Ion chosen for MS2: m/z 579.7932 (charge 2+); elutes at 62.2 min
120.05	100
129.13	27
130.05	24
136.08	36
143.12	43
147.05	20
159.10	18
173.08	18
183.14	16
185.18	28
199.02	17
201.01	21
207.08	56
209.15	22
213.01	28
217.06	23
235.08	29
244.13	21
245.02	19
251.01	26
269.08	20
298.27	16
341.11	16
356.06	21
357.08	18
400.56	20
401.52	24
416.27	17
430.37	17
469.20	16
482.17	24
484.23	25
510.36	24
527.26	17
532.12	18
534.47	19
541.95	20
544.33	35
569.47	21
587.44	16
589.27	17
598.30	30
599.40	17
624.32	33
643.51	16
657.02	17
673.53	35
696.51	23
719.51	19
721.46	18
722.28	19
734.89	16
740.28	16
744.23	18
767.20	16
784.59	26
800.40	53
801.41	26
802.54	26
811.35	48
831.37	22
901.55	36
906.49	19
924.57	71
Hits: {"SFLDDPIWR[Label:13C(6)15N(4)]": "confident, 98%"}
Mods: a heavy SILAC label on R9 | Share of listed intensity explained: 26% | Protein match: Cytoplasmic FMR1-interacting protein 1 (CYFIP1, Q7L576) | Position in protein: 1102-1110 | Neutral mass: 1157.572 Da | Residues the ladder does not order: S1-F2, D4-P6, I7-W8
Fragment annotation: imm(F) 120.05; y7 924.57; a2 207.08; y6 811.35; b2 235.08; y1 185.18; y3 484.23; b2-H2O 217.06; y7-H2O 906.49; imm(W) 159.10

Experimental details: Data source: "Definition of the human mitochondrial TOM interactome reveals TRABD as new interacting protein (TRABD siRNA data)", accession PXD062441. The analysed material came from Homo sapiens. The sample: strain: HEK293 Flp-In T-REx; material: whole cell lysate; medium: SILAC DMEM high glucose with 10% dialyzed FBS; time: 72 h after siRNA transfection; silac mix: TRABD siRNA versus non-targeting siRNA. Proteins were proteolysed with trypsin. Acquisition: HCD on Orbitrap Ascend. MS2 resolution: low (0.5 m/z tolerance).